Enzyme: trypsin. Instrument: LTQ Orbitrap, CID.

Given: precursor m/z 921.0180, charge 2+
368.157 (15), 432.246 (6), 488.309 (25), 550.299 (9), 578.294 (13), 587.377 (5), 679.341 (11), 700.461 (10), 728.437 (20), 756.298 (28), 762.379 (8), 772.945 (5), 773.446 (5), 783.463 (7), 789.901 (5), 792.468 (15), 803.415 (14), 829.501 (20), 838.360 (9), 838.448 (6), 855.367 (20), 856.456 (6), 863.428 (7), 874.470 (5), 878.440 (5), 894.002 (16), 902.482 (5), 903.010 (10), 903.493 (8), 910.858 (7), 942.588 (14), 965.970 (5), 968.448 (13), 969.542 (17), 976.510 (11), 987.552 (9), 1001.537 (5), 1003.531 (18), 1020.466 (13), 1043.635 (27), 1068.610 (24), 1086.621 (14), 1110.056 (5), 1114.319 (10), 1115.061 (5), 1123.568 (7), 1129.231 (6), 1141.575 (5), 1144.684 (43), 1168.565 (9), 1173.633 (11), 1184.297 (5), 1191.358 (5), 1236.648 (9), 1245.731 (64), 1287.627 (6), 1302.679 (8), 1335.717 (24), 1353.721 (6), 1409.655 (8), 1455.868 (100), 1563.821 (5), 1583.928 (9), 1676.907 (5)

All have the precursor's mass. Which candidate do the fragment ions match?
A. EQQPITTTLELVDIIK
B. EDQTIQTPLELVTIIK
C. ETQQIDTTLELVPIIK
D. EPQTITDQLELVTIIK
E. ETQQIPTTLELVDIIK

Choice A (EQQPITTTLELVDIIK). b and y ions matched to peaks: 14 for A, 0 for B, 0 for C, 0 for D and 9 for E.

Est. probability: 99%
Labelled peaks:
| m/z | ion |
|---|---|
| 368.157 | b3-H2O |
| 488.309 | y4 |
| 578.294 | b5-H2O |
| 587.377 | y5 |
| 679.341 | b6-H2O |
| 700.461 | y6 |
| 728.437 | y13++ |
| 783.463 | y14-H2O++ |
| 792.468 | y14++ |
| 829.501 | y7 |
| 942.588 | y8 |
| 1043.635 | y9 |
| 1123.568 | b10-H2O |
| 1141.575 | b10 |
| 1144.684 | y10 |
| 1236.648 | b11-H2O |
| 1245.731 | y11 |
| 1335.717 | b12-H2O |
| 1353.721 | b12 |
| 1455.868 | y13 |
| 1563.821 | b14-H2O |
| 1583.928 | y14 |
| 1676.907 | b15-H2O |